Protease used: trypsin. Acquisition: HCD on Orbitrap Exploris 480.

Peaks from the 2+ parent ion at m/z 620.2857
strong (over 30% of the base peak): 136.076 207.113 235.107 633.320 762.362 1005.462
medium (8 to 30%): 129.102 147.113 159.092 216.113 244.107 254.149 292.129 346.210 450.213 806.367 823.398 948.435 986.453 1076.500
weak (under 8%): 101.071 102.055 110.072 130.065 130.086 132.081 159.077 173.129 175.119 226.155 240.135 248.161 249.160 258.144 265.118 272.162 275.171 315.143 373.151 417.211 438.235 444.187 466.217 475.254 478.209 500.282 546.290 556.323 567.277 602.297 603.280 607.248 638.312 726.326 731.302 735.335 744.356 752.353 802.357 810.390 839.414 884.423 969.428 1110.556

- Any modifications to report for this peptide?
  No modification to report.

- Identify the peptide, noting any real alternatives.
    YAGWESAEAQK (confidence 99%)

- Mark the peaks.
  101.071 Imm-Q, 102.055 Imm-E, 129.102 y1-18, 130.086 y1-17, 136.076 Imm-Y, 147.113 y1, 159.077 internal SA, 159.092 Imm-W, 207.113 a2, 216.113 internal GW-28, 235.107 b2, 244.107 internal GW, 258.144 y2-17, 275.171 y2, 292.129 b3, 315.143 internal AGW, 346.210 y3, 373.151 internal GWE, 444.187 internal AGWE, 450.213 a4, 475.254 y4, 478.209 b4, 546.290 y5, 607.248 b5, 633.320 y6, 744.356 y7-18, 762.362 y7, 948.435 y8, 1005.462 y9, 1076.500 y10

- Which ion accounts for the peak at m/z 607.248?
  The peak at m/z 607.248 belongs to b5, i.e. the first 5 residues (YAGWE), charge 1+.